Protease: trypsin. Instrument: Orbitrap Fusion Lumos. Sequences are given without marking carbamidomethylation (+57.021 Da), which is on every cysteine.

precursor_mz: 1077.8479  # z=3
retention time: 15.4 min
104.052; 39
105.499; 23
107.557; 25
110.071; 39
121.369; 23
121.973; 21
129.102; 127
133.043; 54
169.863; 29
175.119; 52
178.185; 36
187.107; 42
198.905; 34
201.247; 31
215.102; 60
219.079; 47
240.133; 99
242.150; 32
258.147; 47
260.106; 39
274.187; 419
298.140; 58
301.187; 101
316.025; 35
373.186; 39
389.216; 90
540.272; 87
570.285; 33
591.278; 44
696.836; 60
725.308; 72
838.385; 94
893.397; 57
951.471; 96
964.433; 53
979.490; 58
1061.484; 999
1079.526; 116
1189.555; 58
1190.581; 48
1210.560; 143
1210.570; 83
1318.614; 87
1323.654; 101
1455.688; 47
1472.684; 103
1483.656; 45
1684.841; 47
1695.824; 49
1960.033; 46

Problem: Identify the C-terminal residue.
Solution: R (arginine).

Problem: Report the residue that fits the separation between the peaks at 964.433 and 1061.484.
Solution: With a residue mass of 97.053, proline (P) matches the gap of 97.051.

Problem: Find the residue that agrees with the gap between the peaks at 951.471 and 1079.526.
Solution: The spacing of 128.055 matches glutamine (Q), whose residue mass is 128.059.

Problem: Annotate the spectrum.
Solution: immonium M at 104.052; immonium H at 110.071; immonium C(cam) at 133.043; y1 at 175.119; a2 at 187.107; b2 at 215.102; int AM(+15.99) at 219.079; int EK-H2O at 240.133; int LQ at 242.150; int EK at 258.147; int MQ at 260.106; y2 at 274.187; y3 at 389.216; b9++ at 540.272; y5 at 591.278; b6 at 725.308; b7 at 838.385; y8 at 893.397; b8 at 951.471; y9 at 964.433; y10 at 1061.484; b9 at 1079.526; b10 at 1210.570; y12 at 1318.614; b11 at 1323.654; y16-CH4SO at 1684.841; b14 at 1695.824

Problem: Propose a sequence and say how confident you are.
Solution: DVMQNHLLQMLCLVAM(+15.99)EKPASTNSDDVR (99%)